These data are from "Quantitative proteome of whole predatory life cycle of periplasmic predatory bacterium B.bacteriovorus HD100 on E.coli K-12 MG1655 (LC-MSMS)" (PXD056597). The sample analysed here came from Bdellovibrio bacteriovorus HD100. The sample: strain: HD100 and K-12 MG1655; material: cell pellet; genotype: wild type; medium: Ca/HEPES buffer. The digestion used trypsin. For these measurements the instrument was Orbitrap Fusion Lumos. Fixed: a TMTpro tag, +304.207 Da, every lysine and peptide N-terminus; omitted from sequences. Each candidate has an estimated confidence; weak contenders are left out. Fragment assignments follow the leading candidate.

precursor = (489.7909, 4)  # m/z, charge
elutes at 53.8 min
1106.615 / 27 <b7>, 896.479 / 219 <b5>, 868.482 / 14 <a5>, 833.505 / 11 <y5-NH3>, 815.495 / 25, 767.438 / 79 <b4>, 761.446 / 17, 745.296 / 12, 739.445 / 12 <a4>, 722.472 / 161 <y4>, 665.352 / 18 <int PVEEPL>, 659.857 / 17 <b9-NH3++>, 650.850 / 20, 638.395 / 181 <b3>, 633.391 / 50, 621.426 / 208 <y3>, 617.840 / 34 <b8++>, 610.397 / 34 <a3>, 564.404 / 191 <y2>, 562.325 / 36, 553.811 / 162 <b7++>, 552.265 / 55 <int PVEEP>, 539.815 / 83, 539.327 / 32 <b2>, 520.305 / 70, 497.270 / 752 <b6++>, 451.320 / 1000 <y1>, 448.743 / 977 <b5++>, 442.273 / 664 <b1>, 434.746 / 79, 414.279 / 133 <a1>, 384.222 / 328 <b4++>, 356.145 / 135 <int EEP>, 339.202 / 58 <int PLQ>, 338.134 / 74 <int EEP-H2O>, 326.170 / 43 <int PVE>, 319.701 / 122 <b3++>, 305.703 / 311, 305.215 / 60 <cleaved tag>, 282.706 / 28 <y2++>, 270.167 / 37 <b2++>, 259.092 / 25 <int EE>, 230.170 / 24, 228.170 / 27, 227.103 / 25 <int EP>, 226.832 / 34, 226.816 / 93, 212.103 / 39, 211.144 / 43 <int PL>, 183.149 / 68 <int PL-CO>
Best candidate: HPVEEPLQTGIK
Certainty: 99%
Elemental formula: C76[13C]14H148N18[15N]4O25
Calculated monoisotopic mass: 1955.1337 Da
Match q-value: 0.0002
Precursor neutral mass: 1955.134 Da
Order taken from the database: none